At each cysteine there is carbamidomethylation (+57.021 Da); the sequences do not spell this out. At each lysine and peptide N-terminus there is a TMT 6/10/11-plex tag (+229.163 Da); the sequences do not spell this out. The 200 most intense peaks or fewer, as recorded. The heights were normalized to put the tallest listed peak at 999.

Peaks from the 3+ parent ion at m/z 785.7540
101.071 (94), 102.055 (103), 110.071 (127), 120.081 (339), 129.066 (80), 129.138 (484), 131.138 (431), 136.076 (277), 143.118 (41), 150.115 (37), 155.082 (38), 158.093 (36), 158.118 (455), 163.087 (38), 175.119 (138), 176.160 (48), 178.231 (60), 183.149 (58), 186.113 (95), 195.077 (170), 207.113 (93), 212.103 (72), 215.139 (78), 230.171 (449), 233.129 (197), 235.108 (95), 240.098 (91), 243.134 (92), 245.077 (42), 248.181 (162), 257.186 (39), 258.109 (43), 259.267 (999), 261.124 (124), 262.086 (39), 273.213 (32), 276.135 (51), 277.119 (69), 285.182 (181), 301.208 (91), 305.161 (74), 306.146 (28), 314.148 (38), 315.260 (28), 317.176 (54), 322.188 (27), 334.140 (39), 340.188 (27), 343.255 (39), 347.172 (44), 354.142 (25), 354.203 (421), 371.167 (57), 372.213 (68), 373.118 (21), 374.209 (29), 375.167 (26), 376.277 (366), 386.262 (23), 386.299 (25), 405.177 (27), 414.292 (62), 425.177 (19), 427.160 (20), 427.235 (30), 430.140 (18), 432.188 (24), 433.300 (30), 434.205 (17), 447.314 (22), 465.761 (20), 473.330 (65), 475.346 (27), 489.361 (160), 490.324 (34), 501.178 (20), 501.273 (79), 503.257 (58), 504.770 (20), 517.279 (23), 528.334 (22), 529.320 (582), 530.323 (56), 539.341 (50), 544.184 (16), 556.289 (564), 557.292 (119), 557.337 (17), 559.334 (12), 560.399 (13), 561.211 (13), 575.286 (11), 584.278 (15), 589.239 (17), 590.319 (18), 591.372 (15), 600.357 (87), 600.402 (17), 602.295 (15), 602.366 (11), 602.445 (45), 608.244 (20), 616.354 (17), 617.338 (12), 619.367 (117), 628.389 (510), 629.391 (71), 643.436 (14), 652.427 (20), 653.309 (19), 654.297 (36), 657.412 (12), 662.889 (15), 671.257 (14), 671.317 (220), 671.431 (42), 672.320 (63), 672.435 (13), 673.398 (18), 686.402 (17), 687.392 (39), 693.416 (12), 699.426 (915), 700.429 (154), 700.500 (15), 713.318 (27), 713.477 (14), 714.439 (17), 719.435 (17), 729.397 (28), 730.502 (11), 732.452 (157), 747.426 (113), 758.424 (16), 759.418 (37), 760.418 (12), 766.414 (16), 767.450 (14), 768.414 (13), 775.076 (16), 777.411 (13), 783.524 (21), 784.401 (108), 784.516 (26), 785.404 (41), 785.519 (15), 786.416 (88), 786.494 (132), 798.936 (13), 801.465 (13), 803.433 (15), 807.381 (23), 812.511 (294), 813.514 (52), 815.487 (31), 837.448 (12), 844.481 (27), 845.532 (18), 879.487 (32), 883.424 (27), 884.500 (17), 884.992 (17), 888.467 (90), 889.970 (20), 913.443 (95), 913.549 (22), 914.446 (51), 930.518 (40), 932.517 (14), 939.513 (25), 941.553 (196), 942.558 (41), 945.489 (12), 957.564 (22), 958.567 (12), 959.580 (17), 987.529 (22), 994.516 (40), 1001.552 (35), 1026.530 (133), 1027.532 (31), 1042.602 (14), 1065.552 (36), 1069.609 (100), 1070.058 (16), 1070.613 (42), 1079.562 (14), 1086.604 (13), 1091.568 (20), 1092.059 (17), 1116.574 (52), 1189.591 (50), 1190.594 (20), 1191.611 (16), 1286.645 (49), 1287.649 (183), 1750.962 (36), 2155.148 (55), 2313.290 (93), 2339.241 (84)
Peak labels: 175.12 -> y1 +R | 322.19 -> y2 +F | 556.29 -> y4 +SF | 671.32 -> y5 +N[Deamidated] | 913.44 -> y7 +EI | 1026.53 -> y8 +L | 1189.59 -> y9 +Y | 1286.65 -> y10 +P | 301.21 -> b1 +A | 414.29 -> b2 +I | 529.32 -> b3 +D | 628.39 -> b4 +V | 699.43 -> b5 +A | 812.51 -> b6 +L | 941.55 -> b7 +E | 1069.61 -> b8 +Q | 158.09 -> y1-NH3 | 305.16 -> y2-NH3 | 653.31 -> y5-H2O | 654.30 -> y5-NH3 | 273.21 -> a1 | 386.30 -> a2 | 671.43 -> a5 | 784.52 -> a6 | 374.21 -> int(PYL) | 101.07 -> immonium Q | 102.06 -> immonium E | 120.08 -> immonium F | 136.08 -> immonium Y | 230.17 -> whole tag | 129.14 -> reporter ion | 131.14 -> reporter ion | 530.32 -> b3 iso1 | 557.29 -> y4 iso1 | 629.39 -> b4 iso1 | 672.32 -> y5 iso1 | 672.44 -> a5 iso1 | 700.43 -> b5 iso1 | 785.52 -> a6 iso1 | 813.51 -> b6 iso1 | 914.45 -> y7 iso1 | 942.56 -> b7 iso1 | 1027.53 -> y8 iso1 | 1070.61 -> b8 iso1 | 1190.59 -> y9 iso1
Match: AIDVALEQPYLEIN[Deamidated]SFFR
Confidence: 99%
Theoretical neutral mass: 2354.2361 Da | Explained intensity: 46% | Bonds covered: 15 of 17 | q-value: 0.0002 | Protein match: Cephalosporin-C deacetylase (cah, P94388) | Location: 213-230 | Measured neutral mass: 2354.240 Da

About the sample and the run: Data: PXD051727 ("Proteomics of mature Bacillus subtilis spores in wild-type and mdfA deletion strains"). Organism of origin: Bacillus subtilis PY79. Experimental condition: strain: PY79; material: mature spores; extract: high pH reversed-phase peptide fraction; fraction: 4. For digestion, trypsin was used. Acquired on Orbitrap Fusion.